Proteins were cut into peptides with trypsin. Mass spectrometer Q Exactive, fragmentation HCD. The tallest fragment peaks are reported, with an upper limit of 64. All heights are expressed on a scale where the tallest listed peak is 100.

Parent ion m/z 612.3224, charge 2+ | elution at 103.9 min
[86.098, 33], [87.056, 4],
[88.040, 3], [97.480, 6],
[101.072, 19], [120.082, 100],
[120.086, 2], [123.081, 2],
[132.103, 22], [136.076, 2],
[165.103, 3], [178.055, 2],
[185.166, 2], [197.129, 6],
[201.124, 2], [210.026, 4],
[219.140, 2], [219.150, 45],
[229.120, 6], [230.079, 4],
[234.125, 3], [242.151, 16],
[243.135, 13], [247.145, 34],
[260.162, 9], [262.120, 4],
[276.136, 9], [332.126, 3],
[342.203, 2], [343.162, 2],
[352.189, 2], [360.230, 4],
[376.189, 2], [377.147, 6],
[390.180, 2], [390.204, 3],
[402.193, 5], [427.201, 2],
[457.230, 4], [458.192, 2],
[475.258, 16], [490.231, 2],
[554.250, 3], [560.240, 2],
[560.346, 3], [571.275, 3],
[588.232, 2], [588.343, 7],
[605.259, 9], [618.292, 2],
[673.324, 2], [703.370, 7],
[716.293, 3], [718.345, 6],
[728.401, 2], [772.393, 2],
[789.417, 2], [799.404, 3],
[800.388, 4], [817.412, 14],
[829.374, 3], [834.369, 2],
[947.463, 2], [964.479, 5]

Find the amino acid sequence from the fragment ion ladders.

The neutral mass of the precursor (m/z 612.3224, 2+) is 1222.630 Da.

Start at 1.007 (a proton) and follow the b series from the N-terminus:
b2 247.145: +246.138 = maybe F + V; order not shown
b3 360.230: +113.085 = L/I
b4 475.258: +115.028 = D
b5 588.343: +113.085 = L/I
b6 703.370: +115.027 = D
b7 817.412: +114.042 = N
b8 964.479: +147.067 = F
MH+ - H2O - last b ion: 241.15 = maybe L/I + Q; order not shown

So far the sequence reads <246.138>LDLDNF<241.15>, with masses in place of the unread parts. L = Leu or Ile.

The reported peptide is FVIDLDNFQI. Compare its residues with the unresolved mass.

246.138: FV, 246.137 by calculation
241.15: QI, 241.143 by calculation
The peptide's calculated mass is 1222.623 Da.

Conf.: 99%
Assigned peaks: imm(F) (120.082) | a2 (219.150) | b2 (247.145) | imm(L/I) (86.098) | y1 (132.103) | imm(Q) (101.072) | b4 (475.258) | y2-H2O (242.151) | b7 (817.412) | y2-NH3 (243.135) | internal-FQ (276.136) | y2 (260.162) | b5 (588.343) | b6 (703.370) | internal-ID (229.120) | internal-DNF (377.147) | b8 (964.479) | internal-IDLD (457.230) | b3 (360.230) | imm(N) (87.056) | b7-NH3 (800.388) | internal-DN (230.079) | internal-NF (262.120) | imm(D) (88.040) | y3-NH3 (390.204) | a5 (560.346) | internal-NF-CO (234.125) | b7-H2O (799.404) | internal-LDNF (490.231) | internal-DLDN (458.192) | internal-ID-CO (201.124) | internal-NFQ (390.180) | b8-NH3 (947.463) | y5-H2O (618.292) | a7 (789.417) | internal-LDN (343.162) | internal-IDL (342.203)